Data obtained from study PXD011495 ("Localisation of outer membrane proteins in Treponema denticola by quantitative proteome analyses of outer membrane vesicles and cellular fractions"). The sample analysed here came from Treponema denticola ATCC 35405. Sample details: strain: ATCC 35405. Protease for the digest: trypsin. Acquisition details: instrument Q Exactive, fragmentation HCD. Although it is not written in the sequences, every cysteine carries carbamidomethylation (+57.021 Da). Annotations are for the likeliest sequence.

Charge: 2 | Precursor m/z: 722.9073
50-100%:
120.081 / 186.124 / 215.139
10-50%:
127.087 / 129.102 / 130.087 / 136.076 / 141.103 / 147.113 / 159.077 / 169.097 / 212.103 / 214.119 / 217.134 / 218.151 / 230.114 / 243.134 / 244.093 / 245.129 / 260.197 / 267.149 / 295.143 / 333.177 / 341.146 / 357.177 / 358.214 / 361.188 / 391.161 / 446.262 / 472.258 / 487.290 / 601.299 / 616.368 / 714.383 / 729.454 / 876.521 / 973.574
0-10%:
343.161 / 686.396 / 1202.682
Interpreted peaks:
147.113 y1 +K
260.197 y2 +L
616.368 y5 +NEL
729.454 y6 +L
876.521 y7 +F
973.574 y8 +P
487.290 y8 2+
1202.682 y11 +TGA
243.134 b2 +IE
129.102 y1-H2O
130.087 y1-NH3
215.139 a2
212.103 int. TGA-H2O
230.114 int. TGA
357.177 int. LNE
358.214 int. PFL
472.258 int. PFLN
601.299 int. PFLNE
714.383 int. PFLNEL
120.081 imm F
Sequence: IETGAPFLNELLK [almost certain, 99%]
Modifications: none; Molecular formula: C67H109N15O20; Mass error: +1.9 ppm; Explained intensity: 53%; Bond coverage: 7 of 12; From protein: Serine/threonine protein phosphatase family protein (TDE_2514, Q73JU7); Organism: Treponema denticola; Measured neutral mass: 1443.800 Da